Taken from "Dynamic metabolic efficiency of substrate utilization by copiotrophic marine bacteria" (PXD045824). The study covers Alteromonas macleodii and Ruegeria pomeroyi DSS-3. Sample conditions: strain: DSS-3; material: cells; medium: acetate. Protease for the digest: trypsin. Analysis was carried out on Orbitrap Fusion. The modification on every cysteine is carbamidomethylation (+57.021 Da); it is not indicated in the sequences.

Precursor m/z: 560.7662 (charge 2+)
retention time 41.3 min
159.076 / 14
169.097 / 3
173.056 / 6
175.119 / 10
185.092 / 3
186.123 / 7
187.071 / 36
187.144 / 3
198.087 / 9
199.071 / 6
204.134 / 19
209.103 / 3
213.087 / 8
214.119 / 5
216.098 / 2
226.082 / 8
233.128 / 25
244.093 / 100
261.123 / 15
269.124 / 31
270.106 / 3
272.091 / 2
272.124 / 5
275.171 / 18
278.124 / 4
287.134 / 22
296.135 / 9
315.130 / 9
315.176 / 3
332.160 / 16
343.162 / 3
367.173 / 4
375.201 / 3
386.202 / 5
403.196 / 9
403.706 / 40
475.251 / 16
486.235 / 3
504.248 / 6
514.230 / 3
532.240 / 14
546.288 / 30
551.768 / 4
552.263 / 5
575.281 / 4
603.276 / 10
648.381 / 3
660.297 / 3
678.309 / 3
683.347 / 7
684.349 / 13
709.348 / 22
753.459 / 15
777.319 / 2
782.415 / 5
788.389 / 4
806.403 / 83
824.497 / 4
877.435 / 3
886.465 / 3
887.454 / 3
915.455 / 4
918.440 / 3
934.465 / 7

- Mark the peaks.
  204.134 y2 +GK, 275.171 y3 +A, 475.251 y5 +AE, 546.288 y6 +A, 709.348 y7 +Y, 806.403 y8 +P, 403.706 y8^2, 877.435 y9 +A, 934.465 y10 +G, 187.071 b2 +AD, 244.093 b3 +G, 315.130 b4 +A, 186.123 y2-H2O, 386.202 y4-H2O, 788.389 y8-H2O, 226.082 b3-H2O, 159.076 a2, 216.098 a3, 287.134 a4, 169.097 internal AP, 173.056 internal DG, 233.128 internal PY-CO, 261.123 internal PY, 272.124 internal AAE, 332.160 internal APY, 343.162 internal AAEA, 403.196 internal APYA, 532.240 internal PYAAE, 603.276 internal PYAAEA

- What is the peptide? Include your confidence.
  ADGAPYAAEAGK [99%]

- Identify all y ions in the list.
  y2, y3, y5, y6, y7, y8, y9 and y10.

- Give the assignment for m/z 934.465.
  At m/z 934.465 the ion is y10, which denotes the last 10 residues (GAPYAAEAGK), charge 1+.

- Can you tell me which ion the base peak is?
  The ion b3 gives the peak at m/z 244.093; it corresponds to the first 3 residues (ADG), charge 1+.

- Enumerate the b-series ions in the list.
  b2, b3 and b4.